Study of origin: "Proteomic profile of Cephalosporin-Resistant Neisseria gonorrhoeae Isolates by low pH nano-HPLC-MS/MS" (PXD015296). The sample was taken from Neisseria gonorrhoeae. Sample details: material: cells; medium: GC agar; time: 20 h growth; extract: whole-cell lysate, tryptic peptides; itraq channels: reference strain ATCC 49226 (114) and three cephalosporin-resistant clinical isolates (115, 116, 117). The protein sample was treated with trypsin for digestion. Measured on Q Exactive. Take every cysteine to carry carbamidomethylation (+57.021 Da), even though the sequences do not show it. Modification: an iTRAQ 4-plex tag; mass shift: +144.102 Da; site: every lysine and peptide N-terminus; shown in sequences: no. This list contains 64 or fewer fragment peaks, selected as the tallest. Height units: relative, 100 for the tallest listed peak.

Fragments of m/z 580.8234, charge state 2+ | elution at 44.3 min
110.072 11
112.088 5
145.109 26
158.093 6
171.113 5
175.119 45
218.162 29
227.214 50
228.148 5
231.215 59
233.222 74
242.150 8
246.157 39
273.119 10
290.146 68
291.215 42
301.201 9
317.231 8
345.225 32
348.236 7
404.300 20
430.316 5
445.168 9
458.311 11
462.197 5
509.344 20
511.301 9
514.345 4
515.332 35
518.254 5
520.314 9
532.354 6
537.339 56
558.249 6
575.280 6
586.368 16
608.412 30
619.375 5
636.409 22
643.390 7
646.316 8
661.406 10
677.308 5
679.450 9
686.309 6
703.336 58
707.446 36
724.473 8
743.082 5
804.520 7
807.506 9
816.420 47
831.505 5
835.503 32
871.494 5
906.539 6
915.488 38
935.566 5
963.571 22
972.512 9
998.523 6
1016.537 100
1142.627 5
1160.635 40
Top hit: TVIGAIGDDR
Estimated confidence: very high
Mods: only the fixed ones
Monoisotopic mass: 1159.6319 Da
Mass error: +0.3 ppm
Backbone bonds with an ion: 8 of 9
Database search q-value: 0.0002
Order not fixed by the main ion series: G7-D8
Assigned peaks:
| m/z | ion |
|---|---|
| 112.088 | Imm-R-17 |
| 145.109 | whole tag |
| 158.093 | y1-17 |
| 175.119 | y1 |
| 218.162 | a1 |
| 242.150 | int(IGA) |
| 246.157 | b1 |
| 273.119 | y2-17 |
| 290.146 | y2 |
| 317.231 | a2 |
| 345.225 | b2 |
| 430.316 | a3 |
| 445.168 | y4-17 |
| 458.311 | b3 |
| 462.197 | y4 |
| 515.332 | b4 |
| 558.249 | y5-17 |
| 575.280 | y5 |
| 586.368 | b5 |
| 646.316 | y6 |
| 686.309 | y7-17 |
| 703.336 | y7 |
| 816.420 | y8 |
| 871.494 | b8 |
| 915.488 | y9 |
| 1160.635 | precursor |
Probable co-eluting peptide: RVHVAQAGLEQLK/3 at m/z 579.68, with y1 291.215, y2 404.300, y3 532.354, b3 537.339, b4 636.409, b5 707.446, y6 831.505, b6 835.503, b7 906.539